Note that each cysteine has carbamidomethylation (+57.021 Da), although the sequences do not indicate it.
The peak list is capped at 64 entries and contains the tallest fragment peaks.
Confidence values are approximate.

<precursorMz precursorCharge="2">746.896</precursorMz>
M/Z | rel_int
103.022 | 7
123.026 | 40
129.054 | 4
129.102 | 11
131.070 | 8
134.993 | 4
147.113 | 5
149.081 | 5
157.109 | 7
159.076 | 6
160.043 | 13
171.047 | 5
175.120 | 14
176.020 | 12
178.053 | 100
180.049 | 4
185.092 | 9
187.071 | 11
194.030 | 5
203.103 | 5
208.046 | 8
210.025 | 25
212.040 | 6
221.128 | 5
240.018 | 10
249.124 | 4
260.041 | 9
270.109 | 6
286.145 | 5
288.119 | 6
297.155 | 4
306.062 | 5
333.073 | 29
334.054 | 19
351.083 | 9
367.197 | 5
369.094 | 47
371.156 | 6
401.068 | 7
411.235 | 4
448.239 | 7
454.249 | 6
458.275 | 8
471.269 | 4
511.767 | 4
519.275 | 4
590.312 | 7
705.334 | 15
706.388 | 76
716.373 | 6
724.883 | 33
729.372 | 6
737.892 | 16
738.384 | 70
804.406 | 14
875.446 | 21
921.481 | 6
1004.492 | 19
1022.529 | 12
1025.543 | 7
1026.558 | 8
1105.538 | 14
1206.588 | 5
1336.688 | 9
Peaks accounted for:
y1	175.120
y5	471.269
y14	1336.688
b9	921.481
b10	1022.529
b10++	511.767
y1-H2O	157.109
prec-H2O++	737.892
prec-NH3++	738.384
Top candidate: RGFSTTSAITPAAGR
How sure: 90%
PTMs: none
Calculated monoisotopic mass: 1491.7794 Da
Bond coverage: 4 of 14
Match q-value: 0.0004
Likely also present: GETTTEAVDAATAEK (2+, m/z 747.35): y1 147.113, b2 187.071, b3 288.119, y4 448.239, y5 519.275, y6 590.312, y8 804.406, y9 875.446, y10 1004.492, y11 1105.538, y12 1206.588

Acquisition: The origin of the sample is Homo sapiens. Immunoprecipitation with anti-DDX4 or control IgG; peptides separated on a 15 cm C18 nano-column with a 40 min gradient on Easy-nLC1200 coupled to Q Exactive HF, data-dependent top-10 HCD. Experimental condition: treatment: control IgG immunoprecipitation; extract: immunoprecipitate. Digestion enzyme: trypsin. Dissociation method: HCD.